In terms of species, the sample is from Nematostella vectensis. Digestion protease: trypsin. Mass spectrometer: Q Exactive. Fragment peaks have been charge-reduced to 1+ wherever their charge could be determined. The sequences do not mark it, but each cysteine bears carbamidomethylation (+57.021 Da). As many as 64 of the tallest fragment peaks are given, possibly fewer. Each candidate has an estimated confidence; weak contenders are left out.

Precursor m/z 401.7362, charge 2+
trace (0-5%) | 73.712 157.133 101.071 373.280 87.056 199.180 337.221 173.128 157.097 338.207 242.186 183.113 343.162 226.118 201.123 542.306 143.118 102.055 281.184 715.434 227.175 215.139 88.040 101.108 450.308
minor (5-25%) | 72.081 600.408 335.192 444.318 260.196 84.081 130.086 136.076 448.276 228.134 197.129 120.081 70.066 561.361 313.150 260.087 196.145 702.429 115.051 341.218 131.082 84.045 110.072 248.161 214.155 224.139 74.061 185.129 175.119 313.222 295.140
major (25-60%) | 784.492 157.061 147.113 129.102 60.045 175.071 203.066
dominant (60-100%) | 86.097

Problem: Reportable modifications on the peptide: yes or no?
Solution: No, none to report.

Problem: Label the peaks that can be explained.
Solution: 60.045 = a1; 72.081 = imm V; 84.081 = imm K-NH3; 86.097 = imm L/I; 88.040 = imm D; 101.108 = imm K; 129.102 = y1-H2O; 130.086 = y1-NH3; 147.113 = y1; 157.097 = int(GV); 157.133 = int(AI-CO); 175.071 = a2; 185.129 = int(AI); 199.180 = int(IL-CO); 203.066 = b2; 227.175 = int(IL); 228.134 = int(GVA); 242.186 = y2-H2O; 260.087 = b3; 260.196 = y2; 341.218 = int(GVAI); 343.162 = int(DGVA); 373.280 = y3; 444.318 = y4; 600.408 = y6; 715.434 = y7

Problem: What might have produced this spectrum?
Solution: SDGVAILK
Estimated probability: 99%
Not ruled out: nothing close

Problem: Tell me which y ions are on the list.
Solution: y1, y2, y3, y4, y6 and y7.

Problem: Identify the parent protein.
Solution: Heat shock protein 60 (NEMVEDRAFT_v1g178049, A7RHS7), residues 408 to 415.

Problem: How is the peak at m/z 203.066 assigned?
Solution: m/z: 203.066 | Ion: b2 | Description: the first 2 residues (SD), charge 1+

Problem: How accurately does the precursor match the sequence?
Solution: Theoretical m/z 401.7371; mass error -2.2 ppm.